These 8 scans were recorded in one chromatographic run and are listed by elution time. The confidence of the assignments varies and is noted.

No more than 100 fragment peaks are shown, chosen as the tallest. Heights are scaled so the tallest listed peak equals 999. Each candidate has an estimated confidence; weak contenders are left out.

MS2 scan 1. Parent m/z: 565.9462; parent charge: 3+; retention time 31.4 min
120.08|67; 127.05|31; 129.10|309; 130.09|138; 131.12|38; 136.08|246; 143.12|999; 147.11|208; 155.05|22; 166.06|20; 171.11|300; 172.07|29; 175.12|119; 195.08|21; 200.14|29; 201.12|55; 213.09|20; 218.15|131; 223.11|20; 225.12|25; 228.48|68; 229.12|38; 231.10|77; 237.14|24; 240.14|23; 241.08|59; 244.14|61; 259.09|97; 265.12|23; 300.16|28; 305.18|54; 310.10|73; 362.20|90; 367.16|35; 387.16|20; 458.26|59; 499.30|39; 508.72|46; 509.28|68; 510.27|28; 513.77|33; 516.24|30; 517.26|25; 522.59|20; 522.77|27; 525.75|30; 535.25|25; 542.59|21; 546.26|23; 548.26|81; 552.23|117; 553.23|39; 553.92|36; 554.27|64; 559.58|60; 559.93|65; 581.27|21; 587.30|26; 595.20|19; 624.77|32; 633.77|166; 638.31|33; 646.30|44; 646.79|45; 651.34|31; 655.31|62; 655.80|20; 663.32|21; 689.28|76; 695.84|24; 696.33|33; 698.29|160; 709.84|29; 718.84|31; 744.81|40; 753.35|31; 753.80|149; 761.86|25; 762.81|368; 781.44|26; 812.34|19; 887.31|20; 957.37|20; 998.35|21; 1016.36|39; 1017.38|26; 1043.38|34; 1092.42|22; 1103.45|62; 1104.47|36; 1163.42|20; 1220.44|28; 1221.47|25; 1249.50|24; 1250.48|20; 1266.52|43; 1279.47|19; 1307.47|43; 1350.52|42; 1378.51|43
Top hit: LQEKEELRELNDR + an aluminium ion in place of three protons (+23.958 Da) (site open), probability 0.40
Neutral mass: 1694.817 Da
Annotation: y1 = 175.12, b2-NH3 = 225.12, a3 = 367.16, y3-NH3 = 387.16, y7 2+ = 458.26, y8-H2O 2+ = 513.77, y4 = 517.26, y8 2+ = 522.77, b8 2+ = 525.75, parent-H2O 3+ = 559.93, b9-H2O 2+ = 581.27, y9 2+ = 587.30, b10-NH3 2+ = 638.31, y10 2+ = 651.34, y11-H2O 2+ = 718.84

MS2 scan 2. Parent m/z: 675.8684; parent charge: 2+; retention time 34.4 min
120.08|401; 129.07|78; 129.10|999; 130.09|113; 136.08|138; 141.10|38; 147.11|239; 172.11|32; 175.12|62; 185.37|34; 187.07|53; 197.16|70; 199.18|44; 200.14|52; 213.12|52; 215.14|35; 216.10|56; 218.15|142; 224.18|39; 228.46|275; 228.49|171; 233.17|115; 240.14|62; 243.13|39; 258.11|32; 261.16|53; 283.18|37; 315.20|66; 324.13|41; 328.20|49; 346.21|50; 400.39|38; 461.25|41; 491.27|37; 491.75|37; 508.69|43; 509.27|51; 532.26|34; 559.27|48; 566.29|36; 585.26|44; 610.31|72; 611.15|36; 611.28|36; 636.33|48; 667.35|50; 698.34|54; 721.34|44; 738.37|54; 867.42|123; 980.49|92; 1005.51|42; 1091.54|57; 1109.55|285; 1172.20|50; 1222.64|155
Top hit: KLELEQTYQAK, probability 0.99
Share of listed intensity explained: 54%
Bond coverage: 10 of 10
Neutral mass: 1349.722 Da
Annotation: y1-H2O = 129.10, y1-NH3 = 130.09, imm Y = 136.08, y1 = 147.11, y2-H2O = 200.14, y2 = 218.15, b2-H2O = 224.18, y3-H2O = 328.20, y3 = 346.21, y4 = 509.27, y5 = 610.31, parent-NH3 2+ = 667.35, y6-NH3 = 721.34, y6 = 738.37, y7 = 867.42, y8 = 980.49, b8 = 1005.51, y9-H2O = 1091.54, y9 = 1109.55, y10 = 1222.64

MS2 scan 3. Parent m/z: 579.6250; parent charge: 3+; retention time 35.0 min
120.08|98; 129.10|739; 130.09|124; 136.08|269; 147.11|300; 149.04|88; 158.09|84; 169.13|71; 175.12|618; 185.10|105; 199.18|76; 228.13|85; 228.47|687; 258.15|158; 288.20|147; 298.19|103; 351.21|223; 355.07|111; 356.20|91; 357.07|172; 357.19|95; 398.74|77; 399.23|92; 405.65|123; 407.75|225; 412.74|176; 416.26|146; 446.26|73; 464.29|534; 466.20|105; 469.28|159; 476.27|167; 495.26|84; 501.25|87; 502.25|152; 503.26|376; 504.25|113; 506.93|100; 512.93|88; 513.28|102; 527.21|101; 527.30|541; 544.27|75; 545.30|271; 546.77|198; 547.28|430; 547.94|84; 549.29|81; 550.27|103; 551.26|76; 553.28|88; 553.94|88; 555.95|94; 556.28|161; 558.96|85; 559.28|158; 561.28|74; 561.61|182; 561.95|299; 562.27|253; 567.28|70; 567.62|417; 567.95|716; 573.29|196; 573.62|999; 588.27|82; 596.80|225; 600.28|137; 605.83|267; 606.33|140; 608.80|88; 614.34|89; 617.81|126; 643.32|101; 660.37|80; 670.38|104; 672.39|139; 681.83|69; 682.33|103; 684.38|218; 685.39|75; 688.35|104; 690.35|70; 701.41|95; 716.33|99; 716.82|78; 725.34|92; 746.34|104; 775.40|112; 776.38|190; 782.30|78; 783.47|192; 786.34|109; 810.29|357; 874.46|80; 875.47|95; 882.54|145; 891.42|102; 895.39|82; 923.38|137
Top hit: AERENADIIREQIR and an aluminium ion in place of three protons (+23.958 Da), position not fixed by the fragments, probability 0.90
Neutral mass: 1735.853 Da
Annotation: y1-NH3 = 158.09, y1 = 175.12, y2 = 288.20, y5 2+ = 351.21, b3 = 357.19, y6-H2O 2+ = 398.74, y3-NH3 = 399.23, b7 2+ = 405.65, y6 2+ = 407.75, y3 = 416.26, y7 2+ = 464.29, y12 3+ = 512.93, y4-H2O = 527.30, y4 = 545.30, y13 3+ = 555.95, y13 3+ isotope = 556.28, parent-H2O 3+ = 573.62, b10-NH3 2+ = 588.27, y10-NH3 2+ = 605.83, y10 2+ = 614.34, y11-H2O 2+ = 681.83, y11-NH3 2+ = 682.33, y5-NH3 = 684.38, y5 = 701.41, b12-H2O 2+ = 716.33, b12-NH3 2+ = 716.82, b12 2+ = 725.34, a7 = 782.30, b7 = 810.29, b8 = 923.38

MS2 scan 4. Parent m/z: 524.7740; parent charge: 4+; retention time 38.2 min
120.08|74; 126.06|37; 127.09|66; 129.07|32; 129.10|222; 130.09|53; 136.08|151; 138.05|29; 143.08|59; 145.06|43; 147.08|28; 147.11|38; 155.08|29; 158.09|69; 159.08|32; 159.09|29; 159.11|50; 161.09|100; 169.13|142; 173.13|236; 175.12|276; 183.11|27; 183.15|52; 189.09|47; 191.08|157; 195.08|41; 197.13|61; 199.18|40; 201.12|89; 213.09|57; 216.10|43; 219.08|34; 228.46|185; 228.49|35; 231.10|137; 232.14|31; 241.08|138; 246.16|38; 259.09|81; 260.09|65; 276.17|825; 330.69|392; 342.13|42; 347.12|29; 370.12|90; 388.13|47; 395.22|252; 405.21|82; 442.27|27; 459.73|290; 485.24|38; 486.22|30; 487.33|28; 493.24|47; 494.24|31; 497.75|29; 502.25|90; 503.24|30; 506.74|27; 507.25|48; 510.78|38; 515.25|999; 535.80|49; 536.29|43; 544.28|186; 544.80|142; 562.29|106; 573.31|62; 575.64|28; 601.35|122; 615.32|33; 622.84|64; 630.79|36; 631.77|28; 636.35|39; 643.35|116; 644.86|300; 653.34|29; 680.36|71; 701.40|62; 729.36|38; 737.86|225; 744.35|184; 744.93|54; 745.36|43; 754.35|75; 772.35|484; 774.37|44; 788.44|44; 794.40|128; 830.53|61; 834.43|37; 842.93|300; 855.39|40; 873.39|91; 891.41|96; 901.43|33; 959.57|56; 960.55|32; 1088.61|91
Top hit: TSSGDASSLSIEETNKLRAK isolated at M+2, probability 0.90
Share of listed intensity explained: 16%
Bond coverage: 11 of 19
Neutral mass: 2095.067 Da (M+2 peak)
Annotation: y1-H2O = 129.10, y1-NH3 = 130.09, y1 = 147.11, a2 = 161.09, b2 = 189.09, y2-NH3 = 201.12, y4 = 487.33, y9-H2O 2+ = 535.80, y9-NH3 2+ = 536.29, y9 2+ = 544.80, y10 2+ = 601.35, y11-NH3 2+ = 636.35, y11 2+ = 644.86, y12 2+ = 701.40, y13 2+ = 744.93, y14 2+ = 788.44, y7 = 830.53, y8 = 959.57, y9 = 1088.61

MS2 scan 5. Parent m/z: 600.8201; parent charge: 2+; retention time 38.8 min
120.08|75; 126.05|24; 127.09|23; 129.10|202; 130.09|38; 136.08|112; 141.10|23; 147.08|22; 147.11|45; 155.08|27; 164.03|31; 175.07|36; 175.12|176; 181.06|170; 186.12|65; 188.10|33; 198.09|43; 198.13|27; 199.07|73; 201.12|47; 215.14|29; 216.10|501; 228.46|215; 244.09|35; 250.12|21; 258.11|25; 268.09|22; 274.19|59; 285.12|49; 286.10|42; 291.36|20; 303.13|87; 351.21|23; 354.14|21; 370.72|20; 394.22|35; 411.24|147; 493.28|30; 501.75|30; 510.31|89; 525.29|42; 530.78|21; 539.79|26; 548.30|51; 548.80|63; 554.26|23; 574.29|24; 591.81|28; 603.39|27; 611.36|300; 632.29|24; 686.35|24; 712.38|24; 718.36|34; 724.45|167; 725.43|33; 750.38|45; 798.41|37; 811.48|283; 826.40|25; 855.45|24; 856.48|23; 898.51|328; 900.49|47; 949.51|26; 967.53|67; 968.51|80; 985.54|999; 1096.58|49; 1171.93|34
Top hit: SQSSSLTVHVR, probability 0.99
Share of listed intensity explained: 68%
Bond coverage: 9 of 10
Neutral mass: 1199.626 Da
Annotation: internal SS-CO = 147.08, internal SS = 175.07, y1 = 175.12, a2 = 188.10, b2-H2O = 198.09, b2-NH3 = 199.07, internal SL = 201.12, internal LT = 215.14, b2 = 216.10, y2 = 274.19, b3-H2O = 285.12, b3-NH3 = 286.10, b3 = 303.13, y3-NH3 = 394.22, y3 = 411.24, y9 2+ = 493.28, y4 = 510.31, y10-H2O 2+ = 548.30, y10-NH3 2+ = 548.80, parent-H2O 2+ = 591.81, y5 = 611.36, y6 = 724.45, y7 = 811.48, y8 = 898.51, y9-H2O = 967.53, y9-NH3 = 968.51, y9 = 985.54, y10-NH3 = 1096.58

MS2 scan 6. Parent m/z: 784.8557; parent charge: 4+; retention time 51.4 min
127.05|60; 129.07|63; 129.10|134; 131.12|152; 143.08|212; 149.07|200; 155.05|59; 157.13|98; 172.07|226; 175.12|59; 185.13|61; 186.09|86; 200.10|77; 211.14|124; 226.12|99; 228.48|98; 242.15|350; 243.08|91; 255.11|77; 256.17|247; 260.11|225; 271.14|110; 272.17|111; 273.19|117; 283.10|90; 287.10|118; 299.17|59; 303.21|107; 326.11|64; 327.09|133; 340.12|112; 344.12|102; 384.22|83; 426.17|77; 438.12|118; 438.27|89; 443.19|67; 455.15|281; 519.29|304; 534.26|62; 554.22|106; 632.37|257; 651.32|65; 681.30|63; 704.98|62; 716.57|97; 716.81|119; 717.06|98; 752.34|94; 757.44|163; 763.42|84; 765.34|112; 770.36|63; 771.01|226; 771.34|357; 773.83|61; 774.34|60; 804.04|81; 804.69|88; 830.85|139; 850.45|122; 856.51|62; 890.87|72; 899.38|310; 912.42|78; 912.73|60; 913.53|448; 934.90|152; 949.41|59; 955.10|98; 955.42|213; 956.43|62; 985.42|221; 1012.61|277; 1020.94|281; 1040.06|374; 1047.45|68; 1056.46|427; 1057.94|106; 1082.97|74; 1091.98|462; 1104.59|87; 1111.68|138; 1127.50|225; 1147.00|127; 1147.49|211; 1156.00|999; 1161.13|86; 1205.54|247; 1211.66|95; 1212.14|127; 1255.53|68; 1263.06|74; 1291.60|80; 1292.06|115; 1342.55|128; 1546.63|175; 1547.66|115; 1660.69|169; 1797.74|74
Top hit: AAIQGNGDVGAAAATAHNGFSCS(-18.01)NCSM(+15.99)LSERK, probability 0.40; or AAIQGNGDVGAAAATAHNGFSCSNCS(-18.01)M(+15.99)LSERK, probability 0.40; or AAIQGNGDVGAAAATAHNGFS(-18.01)CSNCSM(+15.99)LSERK, probability 0.10
The doubt is over which residue is modified.
Neutral mass: 3135.394 Da
Annotation, taking the likeliest candidate: internal GA = 129.07, y1-H2O = 129.10, b2 = 143.08, internal AI-CO = 157.13, internal GN = 172.07, internal AI = 185.13, internal QG = 186.09, internal GAA = 200.10, internal IQ = 242.15, b3 = 256.17, internal GAAA = 271.14, internal NGD = 287.10, internal IQG = 299.17, y2 = 303.21, internal GNGD = 344.12, b4 = 384.22, y4 = 519.29, y5 = 632.37, y23 3+ = 771.01, y23 3+ isotope = 771.34, y14 2+ = 773.83, y24 3+ = 804.04, y15 2+ = 830.85, y16-NH3 2+ = 890.87, y16 2+ = 899.38, y17 2+ = 934.90, y18 2+ = 985.42, y19 2+ = 1020.94, y20-H2O 2+ = 1047.45, y20 2+ = 1056.46, y21-H2O 2+ = 1082.97, y21 2+ = 1091.98, y22 2+ = 1127.50, y23-H2O 2+ = 1147.00, y23-NH3 2+ = 1147.49, y23 2+ = 1156.00, y24 2+ = 1205.54, y11 = 1255.53, y25 2+ = 1263.06, y12 = 1342.55, y14 = 1546.63, y15 = 1660.69, y16 = 1797.74

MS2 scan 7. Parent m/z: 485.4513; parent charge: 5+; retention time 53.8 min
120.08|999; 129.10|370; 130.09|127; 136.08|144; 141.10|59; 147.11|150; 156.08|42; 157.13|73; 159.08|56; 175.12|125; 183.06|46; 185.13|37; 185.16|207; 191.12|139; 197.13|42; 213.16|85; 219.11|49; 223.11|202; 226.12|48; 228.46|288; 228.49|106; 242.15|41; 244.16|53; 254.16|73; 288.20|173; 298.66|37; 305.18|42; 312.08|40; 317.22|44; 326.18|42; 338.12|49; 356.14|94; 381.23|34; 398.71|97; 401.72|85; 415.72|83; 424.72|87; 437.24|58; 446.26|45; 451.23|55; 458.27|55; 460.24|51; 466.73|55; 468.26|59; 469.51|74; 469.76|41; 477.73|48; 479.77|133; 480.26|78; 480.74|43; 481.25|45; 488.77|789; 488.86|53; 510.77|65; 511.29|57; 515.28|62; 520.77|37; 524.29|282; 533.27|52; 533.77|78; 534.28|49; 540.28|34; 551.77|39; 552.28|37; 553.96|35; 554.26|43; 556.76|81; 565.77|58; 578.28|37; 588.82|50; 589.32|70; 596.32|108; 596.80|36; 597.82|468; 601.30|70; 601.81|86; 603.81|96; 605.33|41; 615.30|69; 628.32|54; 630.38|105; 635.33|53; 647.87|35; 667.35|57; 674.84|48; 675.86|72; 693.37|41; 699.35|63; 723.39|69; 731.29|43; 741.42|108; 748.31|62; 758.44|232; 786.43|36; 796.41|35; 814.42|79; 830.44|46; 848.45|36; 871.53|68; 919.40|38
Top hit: HW(+31.99)M(+15.99)LDKLTGVFAPRPSTGPHK, probability 0.90
Share of listed intensity explained: 49%
Bond coverage: 10 of 20
Neutral mass: 2422.220 Da
Annotation: imm F = 120.08, y1-H2O = 129.10, y1-NH3 = 130.09, y1 = 147.11, internal TG = 159.08, y3 2+ = 191.12, internal FA = 219.11, internal PR = 254.16, y9 3+ = 326.18, b2-H2O = 338.12, b2 = 356.14, y3 = 381.23, b7-H2O 2+ = 477.73, y9-H2O 2+ = 479.77, y9-NH3 2+ = 480.26, y9 2+ = 488.77, y10-H2O 2+ = 515.28, y10 2+ = 524.29, b9-H2O 2+ = 556.76, b9 2+ = 565.77, y11-H2O 2+ = 588.82, y11-H2O 2+ isotope = 589.32, internal PRPSTG = 596.32, y11 2+ = 597.82, b10 2+ = 615.30, y13-NH3 2+ = 667.35, y13 2+ = 675.86, y7 = 723.39, b5 = 731.29

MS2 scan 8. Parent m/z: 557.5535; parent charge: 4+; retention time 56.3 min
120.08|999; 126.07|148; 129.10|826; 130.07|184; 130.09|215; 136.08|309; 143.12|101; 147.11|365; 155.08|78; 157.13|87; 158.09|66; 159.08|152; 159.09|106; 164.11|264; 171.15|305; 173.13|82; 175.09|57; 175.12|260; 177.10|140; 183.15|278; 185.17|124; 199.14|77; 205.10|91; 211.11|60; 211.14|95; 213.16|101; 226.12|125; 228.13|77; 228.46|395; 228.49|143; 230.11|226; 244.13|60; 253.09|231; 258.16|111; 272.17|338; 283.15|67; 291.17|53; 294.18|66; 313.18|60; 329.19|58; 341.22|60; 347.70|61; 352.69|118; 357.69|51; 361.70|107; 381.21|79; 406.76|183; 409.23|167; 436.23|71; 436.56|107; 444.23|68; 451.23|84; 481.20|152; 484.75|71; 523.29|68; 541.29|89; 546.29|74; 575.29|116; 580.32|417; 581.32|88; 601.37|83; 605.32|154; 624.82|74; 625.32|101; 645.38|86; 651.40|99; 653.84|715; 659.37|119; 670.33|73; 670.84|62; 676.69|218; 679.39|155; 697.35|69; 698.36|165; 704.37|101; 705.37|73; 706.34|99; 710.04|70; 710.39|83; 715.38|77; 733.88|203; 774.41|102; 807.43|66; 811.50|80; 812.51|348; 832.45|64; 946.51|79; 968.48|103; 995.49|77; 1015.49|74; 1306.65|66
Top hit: VVHDLDKLPPREGFLESFK isolated at M+1, probability 0.90
Share of listed intensity explained: 34%
Bond coverage: 8 of 18
Neutral mass: 2226.185 Da (M+1 peak)
Annotation: imm F = 120.08, y1-H2O = 129.10, y1-NH3 = 130.09, y1 = 147.11, a2 = 171.15, b2 = 199.14, b4 2+ = 226.12, y2 = 294.18, y3 = 381.21, y11 3+ = 436.23, y11 3+ isotope = 436.56, b4 = 451.23, internal HDLD = 481.20, y10 2+ = 605.32, y11 2+ = 653.84, y17 3+ = 676.69, y12 2+ = 710.39, b7 = 807.43

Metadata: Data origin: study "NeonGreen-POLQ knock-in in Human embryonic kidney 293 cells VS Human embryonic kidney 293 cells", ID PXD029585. Species of origin: Homo sapiens. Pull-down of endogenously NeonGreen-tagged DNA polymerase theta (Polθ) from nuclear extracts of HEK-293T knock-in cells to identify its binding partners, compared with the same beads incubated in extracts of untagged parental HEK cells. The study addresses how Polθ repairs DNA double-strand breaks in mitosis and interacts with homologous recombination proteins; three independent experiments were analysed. Recorded for this sample: strain: HEK-293T; material: nuclear extract; extract: mNeonGreen-Trap immunoprecipitation. Digest: trypsin. Instrument and fragmentation method: Orbitrap Exploris 480, HCD.